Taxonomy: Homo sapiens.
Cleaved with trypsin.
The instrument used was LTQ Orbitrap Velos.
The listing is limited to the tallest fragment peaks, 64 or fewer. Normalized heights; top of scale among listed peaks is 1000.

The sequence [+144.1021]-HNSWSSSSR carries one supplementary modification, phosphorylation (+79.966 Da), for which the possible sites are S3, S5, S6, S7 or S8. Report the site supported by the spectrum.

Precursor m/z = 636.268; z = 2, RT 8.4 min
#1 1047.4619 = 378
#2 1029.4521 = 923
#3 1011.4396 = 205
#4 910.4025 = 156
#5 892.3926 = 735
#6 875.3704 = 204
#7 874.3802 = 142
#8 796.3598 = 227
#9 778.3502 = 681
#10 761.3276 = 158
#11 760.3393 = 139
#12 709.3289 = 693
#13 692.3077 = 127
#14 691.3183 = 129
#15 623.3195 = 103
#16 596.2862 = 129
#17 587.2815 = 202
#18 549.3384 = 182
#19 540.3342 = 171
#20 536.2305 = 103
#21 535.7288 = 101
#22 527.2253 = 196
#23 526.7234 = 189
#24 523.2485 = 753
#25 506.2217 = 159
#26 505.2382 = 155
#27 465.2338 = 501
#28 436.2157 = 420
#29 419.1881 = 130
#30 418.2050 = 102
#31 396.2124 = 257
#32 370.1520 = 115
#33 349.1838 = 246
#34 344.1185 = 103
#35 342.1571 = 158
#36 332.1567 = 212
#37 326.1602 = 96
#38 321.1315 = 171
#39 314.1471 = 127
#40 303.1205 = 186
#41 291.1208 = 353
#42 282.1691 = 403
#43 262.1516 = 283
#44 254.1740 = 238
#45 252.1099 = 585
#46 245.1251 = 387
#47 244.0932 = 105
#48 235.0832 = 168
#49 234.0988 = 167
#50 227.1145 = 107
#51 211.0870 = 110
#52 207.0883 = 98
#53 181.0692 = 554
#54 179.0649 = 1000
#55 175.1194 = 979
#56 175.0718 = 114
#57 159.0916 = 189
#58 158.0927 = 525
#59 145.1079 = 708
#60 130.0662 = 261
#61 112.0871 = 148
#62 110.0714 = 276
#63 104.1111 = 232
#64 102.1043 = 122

Judged by y5 at 523.2485 and y6 at 709.3289, the fit is to S3 and not to S5. S3 accounts for y4 at 436.2157, y5 at 523.2485 and y6 at 709.3289, which S6 cannot do. The ion evidence from y4 at 436.2157, y5 at 523.2485 and y6 at 709.3289 matches a modified S3 and not a modification on S7. The modification is assigned to S3: [+144.1021]-HNS[+79.9663]WSSSSR.

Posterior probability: 95%
Fragment annotation:
mz,ion
110.0714,H immonium
112.0871,R-NH3 immonium
145.1079,cleaved tag
158.0927,y1-NH3
159.0916,W immonium
175.0718,internal SS
175.1194,y1
245.1251,y2-NH3
254.1740,a1
262.1516,y2
282.1691,b1
326.1602,b4-H3PO4++
332.1567,y3-NH3
349.1838,y3
396.2124,b2
418.2050,y4-H2O
419.1881,y4-NH3
436.2157,y4
465.2338,b3-H3PO4
505.2382,y5-H2O
506.2217,y5-NH3
523.2485,y5
587.2815,p-H3PO4++
691.3183,y6-H2O
692.3077,y6-NH3
709.3289,y6
778.3502,y7-H3PO4
892.3926,y8-H3PO4